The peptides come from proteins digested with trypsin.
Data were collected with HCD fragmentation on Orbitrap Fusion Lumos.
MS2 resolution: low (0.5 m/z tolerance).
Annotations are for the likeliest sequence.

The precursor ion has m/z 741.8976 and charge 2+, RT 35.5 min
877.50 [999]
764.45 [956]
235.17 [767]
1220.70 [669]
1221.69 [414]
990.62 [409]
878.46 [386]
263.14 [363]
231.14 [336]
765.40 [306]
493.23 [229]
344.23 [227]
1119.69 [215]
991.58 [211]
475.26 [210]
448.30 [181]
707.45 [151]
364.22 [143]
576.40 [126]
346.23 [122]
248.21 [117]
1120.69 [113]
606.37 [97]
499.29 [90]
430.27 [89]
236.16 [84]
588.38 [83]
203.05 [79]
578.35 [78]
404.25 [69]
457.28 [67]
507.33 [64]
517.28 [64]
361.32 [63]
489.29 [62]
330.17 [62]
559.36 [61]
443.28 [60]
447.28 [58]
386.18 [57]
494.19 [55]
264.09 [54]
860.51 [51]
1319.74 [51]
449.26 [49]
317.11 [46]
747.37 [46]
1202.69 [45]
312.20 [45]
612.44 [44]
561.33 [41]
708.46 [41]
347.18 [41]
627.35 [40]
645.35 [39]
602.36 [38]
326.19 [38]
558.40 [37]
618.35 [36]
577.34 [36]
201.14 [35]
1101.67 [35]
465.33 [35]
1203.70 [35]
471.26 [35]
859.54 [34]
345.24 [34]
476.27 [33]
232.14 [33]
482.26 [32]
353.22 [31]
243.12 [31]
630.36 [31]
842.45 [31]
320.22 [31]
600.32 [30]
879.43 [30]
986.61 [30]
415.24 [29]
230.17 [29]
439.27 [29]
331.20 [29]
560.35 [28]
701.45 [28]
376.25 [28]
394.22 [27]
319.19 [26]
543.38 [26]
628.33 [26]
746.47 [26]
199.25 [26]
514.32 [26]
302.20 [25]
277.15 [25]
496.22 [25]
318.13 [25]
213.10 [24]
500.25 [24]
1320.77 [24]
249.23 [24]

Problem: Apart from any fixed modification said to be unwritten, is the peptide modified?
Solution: No reportable modification.

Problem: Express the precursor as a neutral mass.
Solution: Neutral mass: 1481.781 Da; formula: (m/z − 1.00728) × 2.

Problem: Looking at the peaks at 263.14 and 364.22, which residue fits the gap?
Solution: Observed difference: 101.08. Matching residue: threonine (T). Residue mass: 101.05.

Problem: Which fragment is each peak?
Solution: y2 +TK 248.21, y3 +I 361.32, y4 +S 448.30, y5 +Q 576.40, y6 +M 707.45, y7 +G 764.45, y8 +I 877.50, y9 +I 990.62, y10 +E 1119.69, y11 +T 1220.70, b2 +YV 263.14, b3 +T 364.22, b4 +E 493.23, b5 +I 606.37, y2-H2O 230.17, y2-NH3 231.14, y3-NH3 344.23, y5-H2O 558.40, y5-NH3 559.36, y7-H2O 746.47, y7-NH3 747.37, y8-H2O 859.54, y8-NH3 860.51, y10-H2O 1101.67, y11-H2O 1202.69, b3-H2O 346.23, b4-H2O 475.26, b5-H2O 588.38, b6-H2O 701.45, a2 235.17, a4 465.33, a5 578.35, y4-H2O or y8-H2O 2+ 430.27, y4 13C 449.26, b4 13C 494.19, y5 13C 577.34, y6 13C 708.46, y7 13C 765.40, y8 13C 878.46, y9 13C 991.58, y10 13C 1120.69, y11 13C 1221.69

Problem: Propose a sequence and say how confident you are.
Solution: YVTEIIGMQSITK [confident]

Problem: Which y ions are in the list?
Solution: y2, y3, y4, y5, y6, y7, y8, y9, y10 and y11.

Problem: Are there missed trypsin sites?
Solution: Zero.

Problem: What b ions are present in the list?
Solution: b2, b3, b4 and b5.